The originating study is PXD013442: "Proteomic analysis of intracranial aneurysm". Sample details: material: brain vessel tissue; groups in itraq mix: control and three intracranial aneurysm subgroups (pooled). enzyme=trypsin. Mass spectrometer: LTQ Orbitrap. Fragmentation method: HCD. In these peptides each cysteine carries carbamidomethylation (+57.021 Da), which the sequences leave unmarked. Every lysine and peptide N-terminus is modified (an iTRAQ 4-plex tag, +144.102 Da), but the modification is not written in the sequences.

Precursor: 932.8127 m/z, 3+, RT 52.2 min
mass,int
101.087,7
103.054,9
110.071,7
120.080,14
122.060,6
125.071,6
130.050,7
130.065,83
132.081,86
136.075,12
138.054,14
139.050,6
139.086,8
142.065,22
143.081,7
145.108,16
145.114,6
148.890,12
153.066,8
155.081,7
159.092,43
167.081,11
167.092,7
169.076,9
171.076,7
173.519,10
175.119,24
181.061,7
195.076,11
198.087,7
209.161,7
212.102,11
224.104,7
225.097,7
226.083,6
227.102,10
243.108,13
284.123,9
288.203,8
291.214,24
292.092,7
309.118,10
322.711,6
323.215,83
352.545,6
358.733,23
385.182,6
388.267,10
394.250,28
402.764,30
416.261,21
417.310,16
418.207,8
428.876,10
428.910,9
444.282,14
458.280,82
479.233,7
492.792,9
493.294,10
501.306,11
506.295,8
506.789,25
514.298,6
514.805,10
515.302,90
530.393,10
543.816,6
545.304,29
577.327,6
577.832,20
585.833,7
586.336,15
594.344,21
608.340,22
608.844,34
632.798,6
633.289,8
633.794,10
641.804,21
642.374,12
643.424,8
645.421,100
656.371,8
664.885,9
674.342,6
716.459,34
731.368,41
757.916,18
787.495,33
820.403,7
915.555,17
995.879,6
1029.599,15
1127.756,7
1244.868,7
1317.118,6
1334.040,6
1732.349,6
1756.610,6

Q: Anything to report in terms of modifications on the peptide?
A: No reportable modification.

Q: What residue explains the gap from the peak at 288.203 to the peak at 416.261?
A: A difference of 128.058 is observed; it matches glutamine (Q), residue mass 128.059.

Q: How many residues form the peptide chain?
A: 23 residues in total.

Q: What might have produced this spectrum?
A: KIDAAQNWLADPNGGPEGEEQIR
ID confidence: confident

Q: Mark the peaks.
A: 143.081 -> int AA | 145.108 -> cleaved tag | 155.081 -> int GP | 159.092 -> imm(W) | 175.119 -> y1 | 209.161 -> b1^2 | 212.102 -> int PN | 227.102 -> int PE | 243.108 -> int QN | 284.123 -> int ADP | 288.203 -> y2 | 323.215 -> b3^2 | 358.733 -> b4^2 | 385.182 -> int AAQN | 394.250 -> b5^2 | 416.261 -> y3 | 417.310 -> b1 | 458.280 -> b6^2 | 479.233 -> y8^2 | 506.295 -> b7-H2O^2 | 506.789 -> b7-NH3^2 | 515.302 -> b7^2 | 530.393 -> b2 | 545.304 -> y4 | 608.340 -> b8^2 | 632.798 -> y12-H2O^2 | 633.289 -> y12-NH3^2 | 633.794 -> y12-NH3^2 isotope | 641.804 -> y12^2 | 645.421 -> b3 | 656.371 -> b9-NH3^2 | 664.885 -> b9^2 | 674.342 -> y5 | 716.459 -> b4 | 731.368 -> y6 | 757.916 -> b11^2 | 787.495 -> b5 | 915.555 -> b6 | 1029.599 -> b7